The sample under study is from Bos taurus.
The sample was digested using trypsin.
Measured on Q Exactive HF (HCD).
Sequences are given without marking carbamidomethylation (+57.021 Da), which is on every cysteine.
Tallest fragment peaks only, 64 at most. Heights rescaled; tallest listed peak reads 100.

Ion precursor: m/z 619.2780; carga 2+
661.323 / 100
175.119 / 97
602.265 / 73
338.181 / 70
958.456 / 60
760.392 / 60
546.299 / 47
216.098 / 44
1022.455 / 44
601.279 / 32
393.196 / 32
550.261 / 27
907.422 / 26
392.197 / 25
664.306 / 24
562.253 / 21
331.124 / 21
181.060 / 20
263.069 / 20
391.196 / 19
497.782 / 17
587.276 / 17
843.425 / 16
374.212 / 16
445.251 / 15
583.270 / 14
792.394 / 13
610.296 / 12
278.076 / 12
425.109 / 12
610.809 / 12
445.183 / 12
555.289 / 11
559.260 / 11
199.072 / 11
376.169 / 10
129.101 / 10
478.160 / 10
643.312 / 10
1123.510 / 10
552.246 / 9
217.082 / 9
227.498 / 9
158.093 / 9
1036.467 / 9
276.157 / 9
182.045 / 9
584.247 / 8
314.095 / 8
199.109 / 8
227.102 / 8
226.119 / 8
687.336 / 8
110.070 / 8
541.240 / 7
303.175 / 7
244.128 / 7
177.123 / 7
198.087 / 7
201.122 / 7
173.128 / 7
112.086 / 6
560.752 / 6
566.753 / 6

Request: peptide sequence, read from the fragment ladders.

For precursor m/z 619.2780 and charge 2+: neutral mass 1236.541 Da.

Reading the y ions from the C-terminus, with water plus a proton (19.018) as the start:
y1 175.119: +156.101 = R
y2 303.175: +128.056 = Q
y3 374.212: +71.037 = A
y4 445.251: +71.039 = A
y5 546.299: +101.048 = T
y6 661.323: +115.024 = D
y7 760.392: +99.069 = V
y8 907.422: +147.030 = M(+15.99)
y9 1022.455: +115.033 = D
MH+ - last y ion: 215.09 = maybe N + T, or Q + S; order not shown

b ions in order from the N-terminus, measured from a proton (1.007):
b2 216.098: +215.091 = maybe N + T, or Q + S; order not shown
b3 331.124: +115.026 = D
b4 478.160: +147.036 = M(+15.99)

From these steps alone: {215.091}DM(+15.99)VDTAAQR.

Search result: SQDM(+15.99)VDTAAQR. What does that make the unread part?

The gap of 215.091 is SQ, calculated 215.091.
Whole peptide: calculated 1236.540 Da, measured 1236.541.

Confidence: 99%
Marked peaks: 175.119 is y1 +R, 303.175 is y2 +Q, 374.212 is y3 +A, 445.251 is y4 +A, 546.299 is y5 +T, 661.323 is y6 +D, 760.392 is y7 +V, 907.422 is y8 +M(+15.99), 1022.455 is y9 +D, 216.098 is b2 +SQ, 331.124 is b3 +D, 478.160 is b4 +M(+15.99), 158.093 is y1-NH3, 643.312 is y6-H2O, 843.425 is y8-CH4SO, 958.456 is y9-CH4SO, 566.753 is y10-H2O(2+), 198.087 is b2-H2O, 199.072 is b2-NH3, 314.095 is b3-NH3, 587.276 is precursor-CH4SO(2+), 217.082 is internal DT, 226.119 is internal TAA-H2O, 244.128 is internal TAA, 263.069 is internal DM(+15.99), 112.086 is immonium R-NH3